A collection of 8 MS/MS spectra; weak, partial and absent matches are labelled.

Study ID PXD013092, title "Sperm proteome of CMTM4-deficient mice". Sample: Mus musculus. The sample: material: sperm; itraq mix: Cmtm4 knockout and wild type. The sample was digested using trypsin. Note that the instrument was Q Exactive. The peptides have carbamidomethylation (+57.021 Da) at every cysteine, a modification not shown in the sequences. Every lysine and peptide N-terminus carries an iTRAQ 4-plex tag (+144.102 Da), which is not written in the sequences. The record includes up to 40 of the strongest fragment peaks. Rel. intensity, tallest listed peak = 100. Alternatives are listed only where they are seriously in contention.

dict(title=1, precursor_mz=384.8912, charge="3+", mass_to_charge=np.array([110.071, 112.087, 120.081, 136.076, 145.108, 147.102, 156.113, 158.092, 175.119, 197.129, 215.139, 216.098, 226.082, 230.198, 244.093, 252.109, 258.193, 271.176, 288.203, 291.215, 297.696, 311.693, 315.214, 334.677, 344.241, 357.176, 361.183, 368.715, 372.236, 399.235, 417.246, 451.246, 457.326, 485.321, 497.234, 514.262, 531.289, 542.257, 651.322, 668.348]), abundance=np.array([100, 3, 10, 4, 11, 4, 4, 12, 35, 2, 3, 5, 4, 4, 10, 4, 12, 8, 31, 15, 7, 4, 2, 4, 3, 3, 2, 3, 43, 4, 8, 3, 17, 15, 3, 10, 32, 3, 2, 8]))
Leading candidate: LNIHNELR [confident, 99%]
Mods: only the fixed ones
Peak identities:
- immonium H, 110.071
- immonium R-NH3, 112.087
- whole tag, 145.108
- y1-NH3, 158.092
- y1, 175.119
- internal NE-CO, 216.098
- internal NE-H2O, 226.082
- a1, 230.198
- internal NE, 244.093
- internal HN, 252.109
- b1, 258.193
- y2-NH3, 271.176
- y2, 288.203
- b4 2+, 311.693
- y5 2+, 334.677
- a2, 344.241
- internal NEL, 357.176
- b5 2+, 368.715
- b2, 372.236
- y3-H2O, 399.235
- y3, 417.246
- a3, 457.326
- b3, 485.321
- y4-NH3, 514.262
- y4, 531.289
- y5-NH3, 651.322
- y5, 668.348

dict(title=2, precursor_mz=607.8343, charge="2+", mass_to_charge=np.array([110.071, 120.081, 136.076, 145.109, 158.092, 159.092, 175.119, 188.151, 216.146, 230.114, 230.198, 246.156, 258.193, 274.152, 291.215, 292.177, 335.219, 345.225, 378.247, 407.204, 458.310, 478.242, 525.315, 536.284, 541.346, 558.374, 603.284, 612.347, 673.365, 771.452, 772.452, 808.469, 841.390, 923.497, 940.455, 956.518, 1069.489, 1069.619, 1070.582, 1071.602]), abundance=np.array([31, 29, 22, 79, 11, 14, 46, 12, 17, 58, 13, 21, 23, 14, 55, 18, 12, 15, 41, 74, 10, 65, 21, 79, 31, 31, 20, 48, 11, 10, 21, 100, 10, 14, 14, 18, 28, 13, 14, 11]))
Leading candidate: FDPVSFSK [confident, 99%]
Mods: only the fixed ones
Taxon: Mus musculus
Peak identities:
- immonium F, 120.081
- whole tag, 145.109
- y1, 291.215
- b1, 292.177
- y2, 378.247
- b2, 407.204
- y3, 525.315
- y4, 612.347
- y6, 808.469
- y7, 923.497

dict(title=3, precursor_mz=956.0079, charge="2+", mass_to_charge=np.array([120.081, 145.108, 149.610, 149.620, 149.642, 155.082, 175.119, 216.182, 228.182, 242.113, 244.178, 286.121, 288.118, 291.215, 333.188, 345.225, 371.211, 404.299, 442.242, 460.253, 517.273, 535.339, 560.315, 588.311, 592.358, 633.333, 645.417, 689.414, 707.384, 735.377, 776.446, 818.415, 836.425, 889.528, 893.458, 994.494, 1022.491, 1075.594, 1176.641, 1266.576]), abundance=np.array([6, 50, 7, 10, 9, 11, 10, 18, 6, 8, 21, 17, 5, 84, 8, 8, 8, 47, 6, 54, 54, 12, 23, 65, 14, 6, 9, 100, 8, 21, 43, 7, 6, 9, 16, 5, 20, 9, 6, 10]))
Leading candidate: VTN(deam)GAFTGEISPGMIK [confident, 99%]
Mods: deamidation on N3
Taxon: Mus musculus
Peak identities:
- immonium F, 120.081
- whole tag, 145.108
- internal PG, 155.082
- a1, 216.182
- internal SPG, 242.113
- b1, 244.178
- internal PGM, 286.121
- internal TGE, 288.118
- y1, 291.215
- b2, 345.225
- y2, 404.299
- b3-H2O, 442.242
- b3, 460.253
- b4, 517.273
- y3, 535.339
- a5, 560.315
- b5, 588.311
- y4, 592.358
- y5, 689.414
- a6, 707.384
- b6, 735.377
- y6, 776.446
- b7-H2O, 818.415
- b7, 836.425
- y7, 889.528
- a9, 994.494
- b9, 1022.491
- y9, 1075.594
- y10, 1176.641

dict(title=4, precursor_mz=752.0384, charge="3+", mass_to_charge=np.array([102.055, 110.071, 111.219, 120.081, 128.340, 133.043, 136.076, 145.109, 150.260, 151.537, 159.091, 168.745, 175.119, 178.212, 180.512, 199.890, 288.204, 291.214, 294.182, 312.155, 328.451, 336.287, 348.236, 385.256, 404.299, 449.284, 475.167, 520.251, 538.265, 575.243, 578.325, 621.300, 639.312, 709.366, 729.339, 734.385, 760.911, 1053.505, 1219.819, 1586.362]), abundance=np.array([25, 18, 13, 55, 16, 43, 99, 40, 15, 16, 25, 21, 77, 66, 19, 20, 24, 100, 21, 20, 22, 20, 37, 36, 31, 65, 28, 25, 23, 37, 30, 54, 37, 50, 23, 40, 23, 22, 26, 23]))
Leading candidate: EYTTICRLESFMETGK selected as M+1 [fairly confident, 90%]
Mods: only the fixed ones
Taxon: Mus musculus
Peak identities:
- immonium E, 102.055
- immonium F, 120.081
- immonium C(cam), 133.043
- immonium Y, 136.076
- whole tag, 145.109
- y1, 291.214
- y2, 348.236
- y3, 449.284
- b3-H2O, 520.251
- b3, 538.265
- y4, 578.325
- b4-H2O, 621.300
- b4, 639.312
- y5, 709.366
- b5-H2O, 734.385

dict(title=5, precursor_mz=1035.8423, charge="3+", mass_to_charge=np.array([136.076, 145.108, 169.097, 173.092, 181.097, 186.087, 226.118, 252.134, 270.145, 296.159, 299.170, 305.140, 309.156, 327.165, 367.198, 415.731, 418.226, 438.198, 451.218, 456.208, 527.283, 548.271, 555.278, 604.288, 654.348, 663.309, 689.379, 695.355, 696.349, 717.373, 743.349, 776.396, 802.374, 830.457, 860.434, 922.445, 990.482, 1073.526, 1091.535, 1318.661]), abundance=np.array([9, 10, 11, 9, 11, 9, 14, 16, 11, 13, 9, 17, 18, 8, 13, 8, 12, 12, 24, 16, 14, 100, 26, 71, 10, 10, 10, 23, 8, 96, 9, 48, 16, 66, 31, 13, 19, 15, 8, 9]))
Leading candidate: CLGELICTLNAANVPAGTEVVCAPPTAY [fairly confident, 90%]
Mods: only the fixed ones
Taxon: Mus musculus
Peak identities:
- immonium Y, 136.076
- whole tag, 145.108
- internal PA, 169.097
- internal TA, 173.092
- internal NA, 186.087
- internal PAG, 226.118
- internal PTA-H2O, 252.134
- internal PTA, 270.145
- internal PPT, 296.159
- internal LNA, 299.170
- b1, 305.140
- internal PAGT, 327.165
- internal APPT, 367.198
- b2, 418.226
- y4, 451.218
- internal PAGTE, 456.208
- y5, 548.271
- internal PAGTEV, 555.278
- b4, 604.288
- a5, 689.379
- b5, 717.373
- b6, 830.457
- b7, 990.482
- b8-H2O, 1073.526
- b8, 1091.535
- b10, 1318.661

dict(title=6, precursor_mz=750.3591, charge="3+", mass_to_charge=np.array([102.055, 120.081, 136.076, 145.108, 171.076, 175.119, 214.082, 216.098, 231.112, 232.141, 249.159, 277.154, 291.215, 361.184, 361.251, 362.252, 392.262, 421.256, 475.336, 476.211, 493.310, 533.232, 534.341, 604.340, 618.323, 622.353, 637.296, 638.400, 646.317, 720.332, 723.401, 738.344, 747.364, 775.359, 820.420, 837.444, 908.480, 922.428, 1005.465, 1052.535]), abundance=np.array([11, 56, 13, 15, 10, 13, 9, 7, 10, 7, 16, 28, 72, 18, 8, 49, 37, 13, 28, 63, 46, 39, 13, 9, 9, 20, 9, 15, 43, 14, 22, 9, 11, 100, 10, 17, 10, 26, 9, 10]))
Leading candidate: SEN(deam)GLEFTSSGSANTETTK [confident, 99%]
Mods: deamidation on N3
Taxon: Mus musculus
Peak identities:
- immonium E, 102.055
- immonium F, 120.081
- whole tag, 145.108
- internal NT, 216.098
- b1, 232.141
- y1, 291.215
- b2, 361.184
- y2, 392.262
- b3, 476.211
- y3, 493.310
- b4, 533.232
- y4-H2O, 604.340
- a5, 618.323
- y4, 622.353
- b5, 646.317
- y5, 723.401
- a6, 747.364
- b6, 775.359
- y6-NH3, 820.420
- y6, 837.444
- y7, 908.480
- b7, 922.428
- b8-H2O, 1005.465
- y9, 1052.535

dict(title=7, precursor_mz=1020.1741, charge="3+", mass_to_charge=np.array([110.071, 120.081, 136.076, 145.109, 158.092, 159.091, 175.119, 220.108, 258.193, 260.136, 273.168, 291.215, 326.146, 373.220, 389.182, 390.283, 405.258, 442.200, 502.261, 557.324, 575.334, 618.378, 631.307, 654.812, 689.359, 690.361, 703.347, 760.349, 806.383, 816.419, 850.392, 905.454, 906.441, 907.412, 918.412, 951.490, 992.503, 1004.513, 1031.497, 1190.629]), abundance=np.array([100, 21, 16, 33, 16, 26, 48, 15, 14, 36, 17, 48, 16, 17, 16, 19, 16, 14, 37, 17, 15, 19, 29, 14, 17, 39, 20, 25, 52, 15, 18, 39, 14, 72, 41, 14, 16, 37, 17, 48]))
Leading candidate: DLEEETGLHTGWIQN(deam)GGLFIASNQQR [leaning, 70%]; else DLEEETGLHTGWIQNGGLFIASNQQR selected as M+1 [doubtful, 20%]
Taxon: Mus musculus
Peak identities (first sequence):
- immonium H, 110.071
- immonium F, 120.081
- whole tag, 145.109
- y1-NH3, 158.092
- immonium W, 159.091
- y1, 175.119
- b1, 260.136
- b2, 373.220
- b3, 502.261
- b4, 631.307
- b11-H2O 2+, 654.812
- y6, 703.347
- b5, 760.349
- y7, 816.419
- b7, 918.412
- b8, 1031.497
- y11, 1190.629

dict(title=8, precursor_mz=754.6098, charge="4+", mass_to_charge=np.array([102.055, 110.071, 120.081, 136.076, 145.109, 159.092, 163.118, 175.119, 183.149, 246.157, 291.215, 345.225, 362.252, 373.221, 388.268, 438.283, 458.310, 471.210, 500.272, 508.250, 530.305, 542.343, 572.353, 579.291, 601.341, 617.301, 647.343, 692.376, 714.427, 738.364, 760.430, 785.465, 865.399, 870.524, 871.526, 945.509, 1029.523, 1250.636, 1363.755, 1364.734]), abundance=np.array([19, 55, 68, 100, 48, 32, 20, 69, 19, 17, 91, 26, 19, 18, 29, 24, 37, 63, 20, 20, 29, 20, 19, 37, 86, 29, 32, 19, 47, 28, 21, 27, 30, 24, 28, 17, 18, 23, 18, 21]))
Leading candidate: AHFFLGQCQLEMESYDEAIANLQR selected as M+1 [confident, 99%]
Mods: only the fixed ones
Taxon: Mus musculus
Peak identities:
- immonium E, 102.055
- immonium H, 110.071
- immonium F, 120.081
- immonium Y, 136.076
- whole tag, 145.109
- y1, 175.119
- b3, 500.272
- y4, 530.305
- y5, 601.341
- b9 2+, 617.301
- b4, 647.343
- y6, 714.427
- b11 2+, 738.364
- b5, 760.430
- y7, 785.465
- b7, 945.509
- y9, 1029.523